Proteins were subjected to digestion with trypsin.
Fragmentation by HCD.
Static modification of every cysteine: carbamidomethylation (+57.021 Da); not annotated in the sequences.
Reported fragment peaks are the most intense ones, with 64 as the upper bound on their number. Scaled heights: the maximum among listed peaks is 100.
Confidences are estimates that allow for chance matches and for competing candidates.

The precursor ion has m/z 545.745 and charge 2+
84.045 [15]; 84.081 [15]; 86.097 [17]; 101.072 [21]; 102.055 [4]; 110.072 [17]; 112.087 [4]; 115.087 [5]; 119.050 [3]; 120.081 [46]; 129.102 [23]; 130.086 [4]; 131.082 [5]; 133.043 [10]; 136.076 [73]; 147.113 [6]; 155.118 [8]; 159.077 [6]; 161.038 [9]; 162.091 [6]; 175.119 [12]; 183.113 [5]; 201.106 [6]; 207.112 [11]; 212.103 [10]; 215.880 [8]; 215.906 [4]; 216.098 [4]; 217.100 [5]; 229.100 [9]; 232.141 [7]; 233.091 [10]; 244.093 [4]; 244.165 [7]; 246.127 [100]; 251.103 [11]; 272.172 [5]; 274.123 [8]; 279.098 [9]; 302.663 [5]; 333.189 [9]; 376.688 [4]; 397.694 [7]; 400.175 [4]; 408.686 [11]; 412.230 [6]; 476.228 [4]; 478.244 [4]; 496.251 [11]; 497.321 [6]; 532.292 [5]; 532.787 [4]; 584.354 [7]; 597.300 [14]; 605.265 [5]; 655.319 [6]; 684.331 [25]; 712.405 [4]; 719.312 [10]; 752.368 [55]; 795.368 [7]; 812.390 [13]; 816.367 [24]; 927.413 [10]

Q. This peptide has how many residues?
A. 9 amino acid residues.

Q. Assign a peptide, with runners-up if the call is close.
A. YDQSTYTGR, 0.99

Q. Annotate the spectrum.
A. 84.045 immonium Q-17, 101.072 immonium Q, 112.087 immonium R-17, 136.076 immonium Y, 175.119 y(1), 232.141 y(2), 251.103 a(2), 279.098 b(2), 333.189 y(3), 397.694 y(7)-18^2, 478.244 y(4)-18, 496.251 y(4), 597.300 y(5), 684.331 y(6), 795.368 y(7)-17, 812.390 y(7), 927.413 y(8)

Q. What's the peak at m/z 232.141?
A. For m/z 232.141, the assignment is y(2): the last 2 residues (GR), charge 1+.

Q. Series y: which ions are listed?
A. y1, y2, y3, y4, y5, y6, y7 and y8.

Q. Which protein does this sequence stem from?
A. Sidoreflexin (EmuJ_000833100, A0A068YET4), residues 15 to 23.

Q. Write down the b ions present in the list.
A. b2.